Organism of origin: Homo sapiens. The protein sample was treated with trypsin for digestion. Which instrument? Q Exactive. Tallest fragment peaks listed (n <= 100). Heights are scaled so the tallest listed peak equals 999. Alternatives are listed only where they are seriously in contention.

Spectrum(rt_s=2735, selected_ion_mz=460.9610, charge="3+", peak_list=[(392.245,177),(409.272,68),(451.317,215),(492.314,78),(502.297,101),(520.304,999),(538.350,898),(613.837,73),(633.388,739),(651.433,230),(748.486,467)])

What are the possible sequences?
(+304.21)-SQIPLSK(+304.21)
Est. probability: 0.99

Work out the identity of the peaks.
b2 520.30
y2 538.35
b3 633.39
y4 748.49
y3 651.43
y1 451.32
b1 392.25
b2-H2O 502.30
a2 492.31